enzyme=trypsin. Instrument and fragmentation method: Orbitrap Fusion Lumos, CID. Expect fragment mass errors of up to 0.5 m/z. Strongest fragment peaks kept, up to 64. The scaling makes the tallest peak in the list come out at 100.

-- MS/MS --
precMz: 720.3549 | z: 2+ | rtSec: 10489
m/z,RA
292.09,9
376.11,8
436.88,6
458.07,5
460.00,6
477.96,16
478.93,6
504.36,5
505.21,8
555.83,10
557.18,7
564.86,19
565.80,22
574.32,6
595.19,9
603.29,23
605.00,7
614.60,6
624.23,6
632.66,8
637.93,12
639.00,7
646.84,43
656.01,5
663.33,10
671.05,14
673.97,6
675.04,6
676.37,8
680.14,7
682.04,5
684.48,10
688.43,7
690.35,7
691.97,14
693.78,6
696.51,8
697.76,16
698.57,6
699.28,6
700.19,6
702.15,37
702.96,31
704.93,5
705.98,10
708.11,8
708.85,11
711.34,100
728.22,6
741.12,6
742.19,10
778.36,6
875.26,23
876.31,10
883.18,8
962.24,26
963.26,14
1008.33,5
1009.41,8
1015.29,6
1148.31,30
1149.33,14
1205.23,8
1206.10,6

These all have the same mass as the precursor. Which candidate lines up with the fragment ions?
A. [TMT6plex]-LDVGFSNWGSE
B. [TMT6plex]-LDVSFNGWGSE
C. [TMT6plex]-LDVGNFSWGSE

C, [TMT6plex]-LDVGNFSWGSE.

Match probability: 0.99
Fragment assignments:
458.07 b2
460.00 y4-H2O
477.96 y4
478.93 y4 isotope
557.18 b3
564.86 y5
711.34 p-H2O++
728.22 b5
875.26 b6
876.31 b6 isotope
883.18 y8
962.24 b7
963.26 b7 isotope
1148.31 b8
1149.33 b8 isotope